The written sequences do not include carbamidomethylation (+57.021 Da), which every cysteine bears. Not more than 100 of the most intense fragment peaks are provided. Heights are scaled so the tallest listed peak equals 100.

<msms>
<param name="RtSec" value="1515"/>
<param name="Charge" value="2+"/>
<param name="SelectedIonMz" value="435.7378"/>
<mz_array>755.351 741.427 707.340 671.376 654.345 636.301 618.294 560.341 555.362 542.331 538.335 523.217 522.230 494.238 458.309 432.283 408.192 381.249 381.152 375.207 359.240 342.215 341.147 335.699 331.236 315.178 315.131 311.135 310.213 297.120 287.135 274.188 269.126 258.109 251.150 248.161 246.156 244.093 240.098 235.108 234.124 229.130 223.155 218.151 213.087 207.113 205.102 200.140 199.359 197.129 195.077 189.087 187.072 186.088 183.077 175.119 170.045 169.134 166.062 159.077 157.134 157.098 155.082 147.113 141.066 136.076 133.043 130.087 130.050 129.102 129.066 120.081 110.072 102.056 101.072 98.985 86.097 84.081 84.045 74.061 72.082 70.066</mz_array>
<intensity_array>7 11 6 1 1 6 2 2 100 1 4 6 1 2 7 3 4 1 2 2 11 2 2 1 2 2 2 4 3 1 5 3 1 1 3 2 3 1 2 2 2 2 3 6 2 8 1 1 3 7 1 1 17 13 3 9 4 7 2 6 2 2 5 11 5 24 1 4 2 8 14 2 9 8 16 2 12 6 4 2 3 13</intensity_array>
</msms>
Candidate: [-17.0265]-QAQQTIAK (99%)
Modifications: cyclisation to pyroglutamate on the N-terminus
Calculated monoisotopic mass: 869.4607 Da
Precursor mass error: +0.4 ppm
Matched intensity: 26%
Bonds covered: 6 of 7
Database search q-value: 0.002
Order not fixed by the main ion series: Q1-A2
Assignments:
  147.113 y1 +K
  218.151 y2 +A
  331.236 y3 +I
  432.283 y4 +T
  560.341 y5 +Q
  183.077 b2 +[-17.0265]-QA
  311.135 b3 +Q
  129.102 y1-H2O
  130.087 y1-NH3
  200.140 y2-H2O
  542.331 y5-H2O
  671.376 y6-NH3
  335.699 y6-H2O(2+)
  741.427 y7-H2O
  522.230 b5-H2O
  523.217 b5-NH3
  636.301 b6-NH3
  707.340 b7-NH3
  84.045 a1
  155.082 a2
  74.061 immonium T
  84.081 immonium K-NH3
  86.097 immonium L/I
  101.072 immonium Q
Apparently also in the isolation window: GAGEPVIAR (2+, m/z 435.25): b2 129.066, y1 175.119, b3 186.088, y2 246.156, b4 315.131, y3 359.240, y4 458.309, y5 555.362

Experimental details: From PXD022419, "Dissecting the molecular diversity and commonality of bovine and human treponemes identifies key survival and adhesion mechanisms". Conditions of this sample: organism: Treponema phagedenis; material: cell pellet. Digestion: trypsin. Acquisition instrument: Q Exactive.